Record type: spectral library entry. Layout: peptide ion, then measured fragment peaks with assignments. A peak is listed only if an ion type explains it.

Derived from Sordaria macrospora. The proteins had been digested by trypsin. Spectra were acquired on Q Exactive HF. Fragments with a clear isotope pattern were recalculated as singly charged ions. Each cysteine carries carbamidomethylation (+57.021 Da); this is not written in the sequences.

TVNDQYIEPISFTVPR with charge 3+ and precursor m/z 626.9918
136.076 16 imm Y
158.093 3 y1-NH3
173.129 24 a2
175.120 14 y1
183.113 3 b2-H2O
183.150 29 internal-PI-CO
197.129 2 internal-VP
199.108 3 internal-EP-CO
201.124 12 b2
207.113 7 internal-SF-CO
211.144 9 internal-PI
215.139 3 internal-IE-CO
216.099 2 internal-DQ-CO
227.105 3 internal-EP
230.079 4 internal-ND
235.108 5 internal-SF
243.134 4 internal-IE
244.093 3 internal-DQ
255.146 13 y2-NH3
272.173 16 y2
280.166 3 internal-PIS-H2O
298.177 5 internal-PIS
315.166 3 b3
318.146 4 internal-SFT-H2O
336.155 3 internal-SFT
358.137 13 internal-NDQ
371.241 6 y3
407.156 2 internal-DQY
430.191 3 b4
472.289 26 y4
521.199 9 internal-NDQY
540.243 4 b5-H2O
541.230 2 b5-NH3
558.248 7 b5
619.358 22 y5
703.305 9 b6-H2O
704.287 5 b6-NH3
706.391 100 y6
721.314 16 b6
819.480 9 y7
834.399 3 b7
898.513 3 y8-H2O
916.529 70 y8
945.432 4 b8-H2O
1045.572 12 y9
Posterior probability: 99%